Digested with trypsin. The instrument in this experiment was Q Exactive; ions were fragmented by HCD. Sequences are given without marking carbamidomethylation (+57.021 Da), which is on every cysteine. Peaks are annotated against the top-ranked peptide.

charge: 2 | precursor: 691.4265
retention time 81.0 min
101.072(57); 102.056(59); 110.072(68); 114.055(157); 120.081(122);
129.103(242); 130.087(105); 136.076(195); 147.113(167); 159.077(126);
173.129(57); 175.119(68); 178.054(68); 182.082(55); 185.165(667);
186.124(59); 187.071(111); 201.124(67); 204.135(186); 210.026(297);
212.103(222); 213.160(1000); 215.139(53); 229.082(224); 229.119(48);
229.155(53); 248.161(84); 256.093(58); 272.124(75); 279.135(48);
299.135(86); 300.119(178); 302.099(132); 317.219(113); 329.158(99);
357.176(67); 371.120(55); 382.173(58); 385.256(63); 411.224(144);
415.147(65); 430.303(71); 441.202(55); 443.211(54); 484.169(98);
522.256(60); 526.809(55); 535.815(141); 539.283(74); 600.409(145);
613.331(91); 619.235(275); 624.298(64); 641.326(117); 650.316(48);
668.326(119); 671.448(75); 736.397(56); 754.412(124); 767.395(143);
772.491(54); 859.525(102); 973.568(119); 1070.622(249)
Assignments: y1 (147.113), y2 (204.135), y3 (317.219), y4 (430.303), y6 (600.409), y7 (671.448), y8 (772.491), y9 (859.525), y10 (973.568), y11 (1070.622), y11++ (535.815), b2 (213.160), y1-H2O (129.103), y1-NH3 (130.087), y2-H2O (186.124), y11-H2O++ (526.809), a2 (185.165), int PNS (299.135)
Best match: IVVPNSTAGLIIGK
Chance of being right: 0.99
PTMs: none; Chemical formula: C63H112N16O18; Calculated monoisotopic mass: 1380.8341 Da; Error: +3.2 ppm; Matched intensity: 44%; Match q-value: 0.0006; Order not shown by the fragments: I1-V2, G9-L10